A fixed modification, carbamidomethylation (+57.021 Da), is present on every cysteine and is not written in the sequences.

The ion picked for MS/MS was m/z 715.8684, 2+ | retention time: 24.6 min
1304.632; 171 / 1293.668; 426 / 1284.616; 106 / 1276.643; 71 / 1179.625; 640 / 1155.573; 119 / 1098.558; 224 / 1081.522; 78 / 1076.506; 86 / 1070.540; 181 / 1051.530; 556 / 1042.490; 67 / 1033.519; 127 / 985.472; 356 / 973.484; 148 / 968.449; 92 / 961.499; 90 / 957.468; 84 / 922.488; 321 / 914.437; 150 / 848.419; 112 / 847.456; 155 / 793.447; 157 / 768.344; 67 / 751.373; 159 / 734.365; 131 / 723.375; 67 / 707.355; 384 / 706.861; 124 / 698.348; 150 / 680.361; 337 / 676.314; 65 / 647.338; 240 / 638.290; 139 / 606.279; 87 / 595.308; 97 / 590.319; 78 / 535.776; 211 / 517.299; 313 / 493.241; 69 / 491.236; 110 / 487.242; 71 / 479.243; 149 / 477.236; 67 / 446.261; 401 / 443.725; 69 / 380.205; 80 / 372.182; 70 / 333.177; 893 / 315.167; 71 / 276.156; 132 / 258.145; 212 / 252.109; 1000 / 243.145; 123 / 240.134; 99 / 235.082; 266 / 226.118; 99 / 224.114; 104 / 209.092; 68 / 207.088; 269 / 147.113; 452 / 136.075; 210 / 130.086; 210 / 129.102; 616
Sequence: HNKEEIYAIGEK
Confidence in the match: 0.99
Other possibilities: n/a
Mods: none
Calculated monoisotopic mass: 1429.7201 Da
Cleavages seen: 11 of 11
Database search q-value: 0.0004
Order not shown by the fragments: none
Peak identities: y_1-H2O 129.102; y_1-NH3 130.086; imm. Y 136.075; y_1 147.113; a_2 224.114; b_2-NH3 235.082; int. NK 243.145; b_2 252.109; y_2-H2O 258.145; y_2 276.156; y_3-H2O 315.167; y_3 333.177; b_3 380.205; y_4 446.261; int. EIYA 477.236; b_4-H2O 491.236; b_8++ 493.241; y_5 517.299; y_10++ 590.319; b_5 638.290; y_11++ 647.338; y_6 680.361; parent-H2O++ 706.861; parent-NH3++ 707.355; a_6 723.375; b_6 751.373; y_7 793.447; b_7 914.437; y_8 922.488; b_8-NH3 968.449; b_8 985.472; y_9-H2O 1033.519; y_9 1051.530; b_9-NH3 1081.522; b_9 1098.558; b_10 1155.573; y_10 1179.625; y_11-NH3 1276.643; b_11 1284.616; y_11 1293.668

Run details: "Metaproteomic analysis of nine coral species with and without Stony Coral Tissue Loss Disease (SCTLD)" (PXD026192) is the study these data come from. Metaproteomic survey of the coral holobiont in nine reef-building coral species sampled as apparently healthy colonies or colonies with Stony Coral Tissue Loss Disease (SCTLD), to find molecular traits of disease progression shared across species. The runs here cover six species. Digestion was done with trypsin. Instrument | Orbitrap Fusion Lumos.